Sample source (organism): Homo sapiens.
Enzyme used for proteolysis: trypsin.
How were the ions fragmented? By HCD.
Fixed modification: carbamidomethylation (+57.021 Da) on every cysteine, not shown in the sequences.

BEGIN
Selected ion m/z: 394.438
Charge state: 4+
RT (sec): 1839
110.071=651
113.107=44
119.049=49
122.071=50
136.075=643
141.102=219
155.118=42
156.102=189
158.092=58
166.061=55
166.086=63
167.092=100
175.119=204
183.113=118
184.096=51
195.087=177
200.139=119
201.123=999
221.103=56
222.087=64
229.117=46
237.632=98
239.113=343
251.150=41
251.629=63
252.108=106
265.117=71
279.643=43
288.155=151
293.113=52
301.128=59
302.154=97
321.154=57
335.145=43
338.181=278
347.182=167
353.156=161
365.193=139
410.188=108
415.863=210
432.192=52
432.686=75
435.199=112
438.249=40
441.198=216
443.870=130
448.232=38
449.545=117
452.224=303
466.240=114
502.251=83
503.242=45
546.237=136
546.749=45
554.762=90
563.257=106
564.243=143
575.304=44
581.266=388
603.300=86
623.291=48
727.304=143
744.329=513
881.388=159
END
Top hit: DITHNIHYENYR - 99%
Modified residues: none
Formula: C69H99N21O22
Calculated mass: 1573.7274 Da
Intensity explained: 72%
Bond coverage: 9 of 11
From protein: Septin-12 (SEPTIN12, Q8IYM1)
Taxon: Homo sapiens
Precursor neutral mass: 1573.723 Da
Order taken from the database: D1-I2, Y8-E9
Annotated peaks:
mz,ion
110.07,immonium H
136.08,immonium Y
158.09,y1-NH3
175.12,y1
201.12,a2
221.10,int TH-H2O
229.12,b2
239.11,int TH
251.15,int IH
252.11,int HN
265.12,int YE-CO
293.11,int YE
301.13,int HY
321.15,y2-NH3
335.15,int THN-H2O
338.18,y2
353.16,int THN
365.19,int HNI
415.86,y9 3+
432.19,y6-H2O 2+
432.69,y6-NH3 2+
435.20,y3-NH3
441.20,y6 2+
449.55,y10 3+
452.22,y3
466.24,int ITHN
502.25,int HNIH
554.76,y8 2+
563.26,b5-H2O
564.24,b5-NH3
581.27,b5
623.29,y9 2+
727.30,y5-NH3
744.33,y5
881.39,y6